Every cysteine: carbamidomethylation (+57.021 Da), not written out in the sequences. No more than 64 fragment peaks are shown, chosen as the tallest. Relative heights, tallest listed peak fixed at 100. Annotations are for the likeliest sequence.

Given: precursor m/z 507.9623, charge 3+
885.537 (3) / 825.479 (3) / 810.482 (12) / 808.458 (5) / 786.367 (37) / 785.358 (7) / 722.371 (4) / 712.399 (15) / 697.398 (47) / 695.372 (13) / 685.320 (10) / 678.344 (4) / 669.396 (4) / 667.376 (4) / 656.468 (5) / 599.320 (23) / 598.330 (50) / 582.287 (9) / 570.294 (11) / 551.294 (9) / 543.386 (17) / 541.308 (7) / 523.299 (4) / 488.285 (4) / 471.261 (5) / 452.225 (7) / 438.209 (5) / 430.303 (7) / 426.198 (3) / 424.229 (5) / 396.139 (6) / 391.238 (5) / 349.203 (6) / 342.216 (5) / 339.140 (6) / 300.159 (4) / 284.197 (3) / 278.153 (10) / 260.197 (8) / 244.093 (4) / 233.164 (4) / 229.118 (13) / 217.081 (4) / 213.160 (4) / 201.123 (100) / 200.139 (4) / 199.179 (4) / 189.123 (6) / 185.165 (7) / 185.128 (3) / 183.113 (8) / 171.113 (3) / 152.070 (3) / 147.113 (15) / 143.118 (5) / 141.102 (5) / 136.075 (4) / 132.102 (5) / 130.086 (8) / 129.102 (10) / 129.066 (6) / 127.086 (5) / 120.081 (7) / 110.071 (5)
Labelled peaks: 147.113 [y1], 260.197 [y2], 541.308 [y5], 598.330 [y6], 697.398 [y7], 349.203 [y7^2], 810.482 [y8], 342.216 [b3], 599.320 [b5], 300.159 [b5^2], 712.399 [b6], 825.479 [b7], 129.102 [y1-18], 130.086 [y1-17], 523.299 [y5-18], 667.376 [y13-17^2], 582.287 [b5-17], 695.372 [b6-17], 808.458 [b7-17], 339.140 [GGSH internal], 110.071 [Imm-H]
What it could be:
  [+43.0058]-KGLEQLLVGGSHLK 99%
PTMs: carbamylation on the N-terminus
Formula: C67H116N20O20
Error: -1.6 ppm
Backbone bonds with an ion: 8 of 13
Taxon: Homo sapiens
Measured neutral mass: 1520.865 Da

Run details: The sample was obtained from Homo sapiens. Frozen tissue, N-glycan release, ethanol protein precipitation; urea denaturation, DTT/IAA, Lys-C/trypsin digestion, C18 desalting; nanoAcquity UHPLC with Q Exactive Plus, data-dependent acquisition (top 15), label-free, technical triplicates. The sample: material: lung tissue; clinical group: lung adenocarcinoma tumor; method: nanoLC-MS/MS, Q Exactive Plus, data-dependent, label-free. Proteins were proteolysed with trypsin. Precursor fragmentation: HCD.